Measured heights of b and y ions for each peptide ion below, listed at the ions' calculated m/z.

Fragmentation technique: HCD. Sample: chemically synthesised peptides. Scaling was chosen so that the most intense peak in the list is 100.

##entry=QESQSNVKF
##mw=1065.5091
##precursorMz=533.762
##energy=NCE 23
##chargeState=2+
Product m/z,Height,assignment
294.181,100,y2+
809.415,80,y7+
166.086,77,y1+
594.325,73,y5+
258.108,37,b2+
773.342,27,b7+
405.211,23,y7++
507.293,20,y4+
393.250,17,y3+
345.140,13,b3+
722.383,13,y6+
938.458,10,y8+
361.695,7,y6++
674.274,7,b6+

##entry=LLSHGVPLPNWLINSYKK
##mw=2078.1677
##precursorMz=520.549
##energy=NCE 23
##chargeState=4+
Product m/z,Height,assignment
631.848,100,y10++
736.917,30,y12++
352.708,28,b7++
421.568,27,y10+++
618.340,26,y16+++
607.356,22,b6+
491.614,21,y12+++
656.035,18,y17+++
817.493,11,b8+
409.250,9,b8++
752.430,7,y6+
304.182,6,b6++
583.322,6,y9++
639.346,6,y5+
704.409,5,b7+
227.175,4,b2+
526.300,4,y8++
688.390,4,y11++
508.288,3,b5+
589.330,3,y15+++
607.838,3,b11++
865.514,3,y7+
147.113,2,y1+
376.719,2,y6++
433.261,2,y7++
514.798,2,b10++
814.962,2,y14++
1051.594,2,y8+
525.303,1,y4+
1028.589,1,b10+

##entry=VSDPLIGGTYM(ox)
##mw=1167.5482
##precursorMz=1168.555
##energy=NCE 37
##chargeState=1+
Product m/z,Height,assignment
329.117,100,y2+
166.053,81,y1+
399.187,45,b4+
512.271,44,b5+
302.135,32,b3+
625.356,9,b6+
430.164,7,y3+
544.207,6,y5+
187.108,4,b2+
657.291,3,y6+
487.186,2,y4+
682.377,2,b7+
739.398,2,b8+
867.428,2,y8+
840.446,1,b9+

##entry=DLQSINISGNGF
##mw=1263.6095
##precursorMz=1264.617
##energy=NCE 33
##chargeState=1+
Product m/z,Height,assignment
444.209,100,b4+
357.177,91,b3+
784.420,55,b7+
229.118,45,b2+
671.336,32,b6+
481.204,30,y5+
557.293,23,b5+
594.288,14,y6+
337.151,11,y3+
708.331,11,y7+
223.108,5,y2+
166.086,2,y1+
394.172,2,y4+
1099.538,2,b11+

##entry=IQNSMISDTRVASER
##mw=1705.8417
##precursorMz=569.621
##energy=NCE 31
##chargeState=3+
Product m/z,Height,assignment
733.357,100,y13++
409.728,25,y7++
676.335,19,y12++
797.386,18,y14++
242.150,14,b2+
510.757,11,y9++
567.299,11,y10++
632.819,10,y11++
175.119,8,y1+
356.193,2,b3+
467.241,2,y8++
561.299,2,y5+
818.448,2,y7+

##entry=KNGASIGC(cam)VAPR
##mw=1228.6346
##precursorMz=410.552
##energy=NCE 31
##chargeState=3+
Product m/z,Height,assignment
442.277,100,y4+
343.209,90,y3+
659.329,47,y6+
458.236,44,b5+
272.172,39,y2+
602.308,29,y5+
175.119,28,y1+
571.320,17,b6+
628.341,15,b7+
788.372,10,b8+

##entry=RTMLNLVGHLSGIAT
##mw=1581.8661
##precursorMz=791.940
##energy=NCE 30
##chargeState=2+
Product m/z,Height,assignment
640.351,100,b12++
511.782,63,b9++
696.893,45,b13++
732.411,40,b14++
568.324,36,b10++
611.840,33,b11++
828.476,22,b7+
885.497,19,b8+
1022.556,11,b9+
729.408,7,b6+
755.405,5,y8+
1135.641,5,b10+
616.324,4,b5+
191.103,3,y2+
502.281,3,b4+
561.324,3,y6+
698.383,3,y7+
448.240,2,y5+
597.846,2,y12++
854.473,2,y9+
1279.694,2,b12+

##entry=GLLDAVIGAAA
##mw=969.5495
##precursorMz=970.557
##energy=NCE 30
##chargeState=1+
Product m/z,Height,assignment
569.329,100,b6+
470.261,74,b5+
399.224,55,b4+
284.197,18,b3+
171.113,16,b2+
810.472,16,b9+
402.235,14,y5+
682.413,14,b7+
739.435,11,b8+
881.509,10,b10+
289.151,6,y4+

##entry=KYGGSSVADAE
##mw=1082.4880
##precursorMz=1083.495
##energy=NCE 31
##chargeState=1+
Product m/z,Height,assignment
865.405,100,b9+
679.341,50,b7+
750.378,45,b8+
936.442,30,b10+
493.241,19,b5+
580.273,19,b6+
955.400,12,y10+
792.337,7,y9+
591.262,6,y6+
219.098,5,y2+

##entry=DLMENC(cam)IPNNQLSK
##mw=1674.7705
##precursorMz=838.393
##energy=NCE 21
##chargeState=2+
Product m/z,Height,assignment
800.426,100,y7+
876.359,23,b7+
913.510,12,y8+
724.337,10,y12++
763.275,10,b6+
1187.584,10,y10+
234.145,7,y2+
1073.541,7,y9+
489.201,6,b4+
229.118,5,b2+
360.159,5,b3+
603.244,5,b5+
658.817,4,y11++
1316.626,4,y11+
347.229,3,y3+
147.113,2,y1+
475.287,2,y4+
589.330,2,y5+
594.296,2,y10++
1442.640,2,b12+
703.373,1,y6+
1329.556,1,b11+

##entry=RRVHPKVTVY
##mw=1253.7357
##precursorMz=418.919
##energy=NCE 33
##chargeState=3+
Product m/z,Height,assignment
387.746,100,b6++
182.081,84,y1+
487.804,53,b8++
437.280,49,b7++
537.338,46,b9++
275.172,16,b4++
549.337,14,b4+
281.150,11,y2+
323.698,11,b5++
646.390,9,b5+

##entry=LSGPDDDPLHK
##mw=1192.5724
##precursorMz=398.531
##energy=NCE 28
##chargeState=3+
Product m/z,Height,assignment
468.725,100,y8++
494.309,54,y4+
497.235,49,y9++
540.751,26,y10++
284.172,22,y2+
839.389,20,y7+
247.658,15,y4++
147.113,14,y1+
201.123,13,b2+
724.362,13,y6+
609.336,11,y5+
397.256,5,y3+
936.442,5,y8+
305.171,3,y5++
420.198,2,y7++
470.225,2,b5+
585.251,2,b6+
362.685,1,y6++
797.331,1,b8+

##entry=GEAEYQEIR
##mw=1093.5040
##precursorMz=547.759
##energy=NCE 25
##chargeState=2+
Product m/z,Height,assignment
708.367,100,y5+
908.447,78,y7+
187.071,72,b2+
837.410,51,y6+
545.304,43,y4+
454.727,36,y7++
258.108,35,b3+
417.246,25,y3+
387.151,20,b4+
175.119,17,y1+
288.203,15,y2+
354.687,12,y5++
550.214,6,b5+
807.316,3,b7+
419.209,2,y6++
678.273,2,b6+
920.400,2,b8+
519.249,1,y8++